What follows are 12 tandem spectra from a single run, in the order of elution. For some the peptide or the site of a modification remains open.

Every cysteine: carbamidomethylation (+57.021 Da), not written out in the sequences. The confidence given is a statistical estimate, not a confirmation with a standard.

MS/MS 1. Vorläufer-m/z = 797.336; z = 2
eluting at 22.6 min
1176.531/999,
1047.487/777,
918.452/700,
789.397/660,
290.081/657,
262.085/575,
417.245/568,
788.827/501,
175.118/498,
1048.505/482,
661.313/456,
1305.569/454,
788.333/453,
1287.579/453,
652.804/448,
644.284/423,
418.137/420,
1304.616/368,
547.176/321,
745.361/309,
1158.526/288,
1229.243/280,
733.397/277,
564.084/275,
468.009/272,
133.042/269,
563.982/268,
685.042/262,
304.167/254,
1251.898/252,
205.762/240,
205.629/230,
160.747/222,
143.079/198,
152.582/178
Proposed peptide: CEQEEEKEDLER
Match confidence: 0.99
Ions assigned:
a1: 133.042
y1: 175.118
a2: 262.085
b2: 290.081
y2: 304.167
y3: 417.245
b3: 418.137
b4: 547.176
y5-NH3: 644.284
y10++: 652.804
y5: 661.313
precursor-H2O++: 788.333
precursor-NH3++: 788.827
y6: 789.397
y7: 918.452
y8: 1047.487
y9-H2O: 1158.526
y9: 1176.531
y10-NH3: 1287.579
y10: 1304.616

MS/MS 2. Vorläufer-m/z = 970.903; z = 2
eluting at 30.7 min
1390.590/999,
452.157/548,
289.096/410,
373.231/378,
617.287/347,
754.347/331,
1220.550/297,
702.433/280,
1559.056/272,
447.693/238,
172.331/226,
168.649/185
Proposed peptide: CQYVGNCSFAHSPEER
Match confidence: 0.90
Ions assigned:
b2: 289.096
b3: 452.157
y5: 617.287
y6: 754.347
y12: 1390.590

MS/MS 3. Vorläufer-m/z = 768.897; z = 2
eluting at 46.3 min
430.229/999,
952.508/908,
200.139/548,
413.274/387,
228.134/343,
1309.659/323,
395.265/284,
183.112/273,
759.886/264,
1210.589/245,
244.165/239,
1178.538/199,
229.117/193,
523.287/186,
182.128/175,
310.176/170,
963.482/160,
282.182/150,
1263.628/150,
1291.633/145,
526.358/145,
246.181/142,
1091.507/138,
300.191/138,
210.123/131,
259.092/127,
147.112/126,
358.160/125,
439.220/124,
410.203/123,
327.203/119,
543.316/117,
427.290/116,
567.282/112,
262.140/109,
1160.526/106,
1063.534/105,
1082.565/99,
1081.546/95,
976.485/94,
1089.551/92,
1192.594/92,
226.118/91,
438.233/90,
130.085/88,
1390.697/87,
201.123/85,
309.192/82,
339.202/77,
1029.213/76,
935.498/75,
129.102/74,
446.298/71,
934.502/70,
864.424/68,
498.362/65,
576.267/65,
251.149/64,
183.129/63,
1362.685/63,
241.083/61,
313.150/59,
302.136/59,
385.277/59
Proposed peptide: QVVEEPSPQLPADK
Match confidence: 0.99
Ions assigned:
y1-H2O: 129.102
y1-NH3: 130.085
y1: 147.112
a2: 200.139
int VE-CO: 201.123
b2-H2O: 210.123
int PQ: 226.118
b2: 228.134
int VE: 229.117
int EE-H2O: 241.083
int EE: 259.092
y2: 262.140
int LPA: 282.182
b3-H2O: 309.192
b3-NH3: 310.176
int SPQ: 313.150
b3: 327.203
int PQL: 339.202
int VEE: 358.160
int PSPQ: 410.203
y4: 430.229
b4-H2O: 438.233
b4-NH3: 439.220
int PSPQL: 523.287
y5: 543.316
b5-H2O: 567.282
precursor-H2O++: 759.886
y9-H2O: 934.502
y9-H2O iso1: 935.498
y9: 952.508
b9-H2O: 976.485
y10-H2O: 1063.534
y10: 1081.546
b10-H2O: 1089.551
y11-H2O: 1192.594
y11: 1210.589
y12-H2O: 1291.633
y12: 1309.659
a13: 1362.685
b13: 1390.697

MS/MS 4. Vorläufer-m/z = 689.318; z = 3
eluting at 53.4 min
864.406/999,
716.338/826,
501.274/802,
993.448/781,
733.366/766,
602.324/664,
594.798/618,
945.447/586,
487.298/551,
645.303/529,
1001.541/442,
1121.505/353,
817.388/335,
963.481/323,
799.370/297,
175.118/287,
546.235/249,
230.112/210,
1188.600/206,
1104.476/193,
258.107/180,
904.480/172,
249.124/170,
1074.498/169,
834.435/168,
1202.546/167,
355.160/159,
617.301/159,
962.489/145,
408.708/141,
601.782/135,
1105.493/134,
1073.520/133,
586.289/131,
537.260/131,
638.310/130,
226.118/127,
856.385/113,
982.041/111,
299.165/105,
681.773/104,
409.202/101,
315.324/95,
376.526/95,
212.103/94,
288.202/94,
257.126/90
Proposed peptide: EREMVATQQEMMDAQLR
Match confidence: 0.99
Ions assigned:
y1: 175.118
int TQ-H2O: 212.103
int TQ: 230.112
int QQ: 257.126
int QE: 258.107
y2: 288.202
b7++: 409.202
y4: 487.298
b9++: 537.260
b4: 546.235
b10++: 601.782
y5: 602.324
b5: 645.303
b6: 716.338
y6: 733.366
b7-H2O: 799.370
b7: 817.388
y7: 864.406
b8: 945.447
y8: 993.448
y9-NH3: 1104.476
y9: 1121.505
b10: 1202.546

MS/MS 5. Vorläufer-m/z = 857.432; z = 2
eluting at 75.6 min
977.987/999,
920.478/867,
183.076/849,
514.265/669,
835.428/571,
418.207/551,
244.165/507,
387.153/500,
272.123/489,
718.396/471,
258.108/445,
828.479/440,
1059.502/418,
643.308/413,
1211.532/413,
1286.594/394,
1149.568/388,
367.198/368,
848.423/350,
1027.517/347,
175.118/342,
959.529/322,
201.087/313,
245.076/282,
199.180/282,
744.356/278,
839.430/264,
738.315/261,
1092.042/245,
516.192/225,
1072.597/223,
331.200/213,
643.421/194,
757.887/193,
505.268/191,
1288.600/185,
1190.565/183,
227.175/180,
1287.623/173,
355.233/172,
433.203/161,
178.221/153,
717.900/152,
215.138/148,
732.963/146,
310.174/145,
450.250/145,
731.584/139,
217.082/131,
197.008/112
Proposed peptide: QFNDHLMPLISSSPK
Match confidence: 0.90
Ions assigned:
y2: 244.165
y3: 331.200
y5: 505.268
b6-NH3: 738.315
y8: 828.479
precursor-H2O++: 848.423
y9: 959.529
y10: 1072.597

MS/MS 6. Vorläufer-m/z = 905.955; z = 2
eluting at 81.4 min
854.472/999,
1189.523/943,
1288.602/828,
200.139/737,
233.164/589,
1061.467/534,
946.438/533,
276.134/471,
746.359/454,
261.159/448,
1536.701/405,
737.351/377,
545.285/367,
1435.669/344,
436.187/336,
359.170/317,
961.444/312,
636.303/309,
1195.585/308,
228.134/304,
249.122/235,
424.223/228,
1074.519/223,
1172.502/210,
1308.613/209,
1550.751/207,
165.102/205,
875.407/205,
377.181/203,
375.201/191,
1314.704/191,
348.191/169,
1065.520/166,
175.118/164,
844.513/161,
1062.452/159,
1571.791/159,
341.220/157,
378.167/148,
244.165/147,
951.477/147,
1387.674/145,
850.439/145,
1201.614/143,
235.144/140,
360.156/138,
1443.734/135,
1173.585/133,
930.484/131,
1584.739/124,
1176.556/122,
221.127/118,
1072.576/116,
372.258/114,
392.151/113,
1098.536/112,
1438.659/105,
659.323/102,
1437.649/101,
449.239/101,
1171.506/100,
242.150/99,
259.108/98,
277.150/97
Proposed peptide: FIYVDVLSEDEEKPK
Match confidence: 0.99
Ions assigned:
a2: 233.164
y2: 244.165
b2: 261.159
y3: 372.258
int YVD: 378.167
b3: 424.223
y11-NH3++: 636.303
y8: 961.444
y9: 1074.519
y10: 1173.585
y11: 1288.602
y12: 1387.674
y13: 1550.751
Probable co-eluting peptide: FQTFVQDAESNPLCR, charge 2, m/z 906.42; its peaks: y1 175.118, b2 276.134, b3 377.181, y4 545.285, y5 659.323, y6 746.359, y8 946.438, y9 1061.467, y10 1189.523, y13 1536.701

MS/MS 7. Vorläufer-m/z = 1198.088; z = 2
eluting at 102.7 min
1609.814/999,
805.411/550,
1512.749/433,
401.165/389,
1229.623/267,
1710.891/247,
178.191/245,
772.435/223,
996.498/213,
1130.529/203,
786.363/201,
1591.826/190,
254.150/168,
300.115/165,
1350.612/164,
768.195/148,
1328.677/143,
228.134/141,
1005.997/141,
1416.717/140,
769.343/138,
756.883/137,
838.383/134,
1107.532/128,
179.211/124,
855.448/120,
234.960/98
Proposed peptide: ASLNPSDTPPSVVNEDFLHDLK
Match confidence: 0.90
Ions assigned:
int LN: 228.134
b3-H2O: 254.150
int PSD: 300.115
int PSDT: 401.165
y13++: 756.883
b8-NH3: 769.343
y6: 772.435
b8: 786.363
y14++: 805.411
y18-H2O++: 996.498
y9: 1130.529
y10: 1229.623
y11: 1328.677
y13: 1512.749
y14-H2O: 1591.826
y14: 1609.814
y15: 1710.891

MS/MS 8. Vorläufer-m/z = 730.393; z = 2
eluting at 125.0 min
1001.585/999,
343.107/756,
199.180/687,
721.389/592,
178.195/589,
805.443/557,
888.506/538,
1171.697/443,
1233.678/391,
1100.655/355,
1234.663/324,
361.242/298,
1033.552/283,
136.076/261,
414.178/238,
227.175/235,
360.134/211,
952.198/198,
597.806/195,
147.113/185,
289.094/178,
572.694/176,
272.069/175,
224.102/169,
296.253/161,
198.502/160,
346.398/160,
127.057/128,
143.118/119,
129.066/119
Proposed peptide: QCAVLDLALDTIK
Match confidence: 0.99
Ions assigned:
y1: 147.113
b2-NH3: 272.069
b2: 289.094
b3-NH3: 343.107
b3: 360.134
y3: 361.242
precursor-H2O++: 721.389
y8: 888.506
y9: 1001.585
y10: 1100.655
y11: 1171.697

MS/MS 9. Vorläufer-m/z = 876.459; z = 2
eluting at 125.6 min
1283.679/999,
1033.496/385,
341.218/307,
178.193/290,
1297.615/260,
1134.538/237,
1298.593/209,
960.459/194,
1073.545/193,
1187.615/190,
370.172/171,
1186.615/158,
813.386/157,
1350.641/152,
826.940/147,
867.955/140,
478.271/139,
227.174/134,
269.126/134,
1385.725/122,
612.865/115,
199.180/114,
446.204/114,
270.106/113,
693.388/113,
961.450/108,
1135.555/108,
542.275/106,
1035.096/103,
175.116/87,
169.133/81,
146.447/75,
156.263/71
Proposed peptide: VPGNTPLLFSTYVMGR
Match confidence: 0.90
Ions assigned:
a2: 169.133
y1: 175.116
int PGN: 269.126
int PGNT: 370.172
y7: 813.386
y15++: 826.940
precursor-NH3++: 867.955
y8: 960.459
y9: 1073.545
y10: 1186.615
y10 iso1: 1187.615
y11: 1283.679

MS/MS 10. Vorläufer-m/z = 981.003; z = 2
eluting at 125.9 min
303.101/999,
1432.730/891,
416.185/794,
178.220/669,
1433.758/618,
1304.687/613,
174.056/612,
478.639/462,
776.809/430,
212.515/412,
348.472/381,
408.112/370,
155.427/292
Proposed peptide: [Acetyl]-MELIQDTSRPPLEYVK
Match confidence: 0.90
Ions assigned:
b1: 174.056
b2: 303.101
b3: 416.185
y11: 1304.687
y12: 1432.730

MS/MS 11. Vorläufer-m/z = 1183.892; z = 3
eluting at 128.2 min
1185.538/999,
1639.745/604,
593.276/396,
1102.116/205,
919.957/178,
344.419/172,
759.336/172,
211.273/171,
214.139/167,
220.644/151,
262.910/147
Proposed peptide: DRWPEVSPEDTQSLSLSEESPSKETSLDVSSK
Match confidence: 0.60
Ions assigned:
b21++: 1185.538
y30++: 1639.745

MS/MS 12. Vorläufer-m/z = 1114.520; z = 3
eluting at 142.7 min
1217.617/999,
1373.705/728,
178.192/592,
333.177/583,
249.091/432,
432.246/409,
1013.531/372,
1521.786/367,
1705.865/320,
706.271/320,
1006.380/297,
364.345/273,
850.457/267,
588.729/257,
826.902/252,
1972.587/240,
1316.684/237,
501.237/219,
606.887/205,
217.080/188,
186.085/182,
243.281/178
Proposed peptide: M[Oxidation]TEAQEDGQSTSELIGQFGVGFYSAFLVADK
Match confidence: 0.90
Ions assigned:
b2: 249.091
y3: 333.177
y4: 432.246
b6: 706.271
b9: 1006.380
y9: 1013.531
y11: 1217.617
y12: 1316.684
y13: 1373.705
y16: 1705.865

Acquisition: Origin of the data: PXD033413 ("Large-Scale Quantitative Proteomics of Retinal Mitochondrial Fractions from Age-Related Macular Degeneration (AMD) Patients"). This one is from Homo sapiens. Recorded for this sample: material: retinal pigment epithelium, organelle-enriched fraction; clinical group: no AMD (Minnesota Grading System stage 1). For digestion, trypsin was used. The data come from Orbitrap Fusion Lumos.